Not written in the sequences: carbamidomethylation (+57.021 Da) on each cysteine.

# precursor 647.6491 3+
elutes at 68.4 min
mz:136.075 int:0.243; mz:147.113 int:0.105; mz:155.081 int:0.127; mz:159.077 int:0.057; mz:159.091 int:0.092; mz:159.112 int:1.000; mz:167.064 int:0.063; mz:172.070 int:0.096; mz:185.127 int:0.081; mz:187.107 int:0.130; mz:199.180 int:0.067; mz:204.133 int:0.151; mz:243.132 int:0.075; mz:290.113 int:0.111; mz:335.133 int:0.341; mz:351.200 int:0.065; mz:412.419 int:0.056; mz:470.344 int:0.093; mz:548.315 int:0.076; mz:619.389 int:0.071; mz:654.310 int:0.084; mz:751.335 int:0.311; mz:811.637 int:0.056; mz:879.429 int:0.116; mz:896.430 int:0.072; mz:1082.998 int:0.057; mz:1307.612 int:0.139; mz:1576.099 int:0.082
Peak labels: y1 +K at 147.113 | y2 +G at 204.133 | y3 +F at 351.200 | y7 at 751.335 | y8 +K at 879.429 | y12 at 1307.612 | y12^2 at 654.310 | b2 +SV at 187.107 | a2 at 159.112 | int. PG at 155.081 | int. GN at 172.070 | int. IA at 185.127 | int. LE at 243.132 | int. GNY at 335.133 | Imm-Y at 136.075
What it could be:
1. SVGNYIALEDKPGDMFGK | 0.90
Mods: none; Molecular formula: C86H133N21O28S; Calculated mass: 1939.9350 Da; Explained intensity: 76%; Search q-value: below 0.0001; Protein match: Tyrosine--tRNA ligase (tyrS, A0A0K2GCB0); Position in protein: 234-251; Species: Nitrospira moscoviensis; Order taken from the database: S1-V2, G3-I6, A7-D10, P12-M15

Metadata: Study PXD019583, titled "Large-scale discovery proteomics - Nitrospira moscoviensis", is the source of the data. The sample under study is from Nitrospira moscoviensis. The proteins were cleaved with trypsin. Data acquired on Q Exactive.